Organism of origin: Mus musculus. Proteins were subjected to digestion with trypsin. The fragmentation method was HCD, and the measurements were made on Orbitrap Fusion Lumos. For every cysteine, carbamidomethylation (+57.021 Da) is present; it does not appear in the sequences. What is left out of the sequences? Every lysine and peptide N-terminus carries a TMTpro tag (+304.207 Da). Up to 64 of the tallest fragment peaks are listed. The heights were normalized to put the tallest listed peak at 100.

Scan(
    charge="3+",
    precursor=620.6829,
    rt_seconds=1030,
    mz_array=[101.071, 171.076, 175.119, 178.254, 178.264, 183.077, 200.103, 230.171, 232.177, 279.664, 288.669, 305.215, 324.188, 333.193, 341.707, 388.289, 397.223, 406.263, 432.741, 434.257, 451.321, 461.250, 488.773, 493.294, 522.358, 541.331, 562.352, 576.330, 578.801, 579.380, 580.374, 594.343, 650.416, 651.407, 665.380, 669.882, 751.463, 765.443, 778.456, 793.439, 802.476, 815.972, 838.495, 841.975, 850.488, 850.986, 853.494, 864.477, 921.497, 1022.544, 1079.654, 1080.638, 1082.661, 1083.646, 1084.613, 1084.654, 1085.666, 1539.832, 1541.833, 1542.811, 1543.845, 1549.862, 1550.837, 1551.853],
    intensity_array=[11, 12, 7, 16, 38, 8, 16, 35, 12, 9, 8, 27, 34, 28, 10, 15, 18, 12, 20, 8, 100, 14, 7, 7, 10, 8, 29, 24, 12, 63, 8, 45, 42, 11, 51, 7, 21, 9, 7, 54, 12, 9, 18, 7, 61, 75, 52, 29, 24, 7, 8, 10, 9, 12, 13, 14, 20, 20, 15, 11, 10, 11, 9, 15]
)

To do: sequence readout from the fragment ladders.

The precursor is at m/z 620.6829, its charge is 3+, and its neutral mass is 1859.027 Da.

y series from the C-terminal end, starting value H2O + H+ (19.018):
y1 451.321: +432.303 = K(+304.21)
y2 579.380: +128.059 = Q
y3 650.416: +71.036 = A
y4 751.463: +101.047 = T
y5 838.495: +87.032 = S
Final y -> MH+: 1021.54 = a stretch that the mass alone does not identify

The b series goes from the N-terminus, and its starting value is a proton (1.007):
b1 406.263: +405.256 = T with the terminal +304.21
b2 493.294: +87.031 = S
b3 594.343: +101.049 = T
b4 665.380: +71.037 = A
b5 793.439: +128.059 = Q
b6 864.477: +71.038 = A
b7 921.497: +57.020 = G
b8 1022.544: +101.047 = T

TSTAQAGTSTAQK matches; calculated mass 1859.025 Da.

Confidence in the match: 99%
Marked peaks: y1 +K (451.321), y2 +Q (579.380), y3 +A (650.416), y4 +T (751.463), y5 +S (838.495), b1 +T (406.263), b2 +S (493.294), b3 +T (594.343), b4 +A (665.380), b5 +Q (793.439), b6 +A (864.477), b7 +G (921.497), b8 +T (1022.544), y2-17 (562.352), b3-18 (576.330), a5 (765.443), imm. Q (101.071), tag ion (305.215)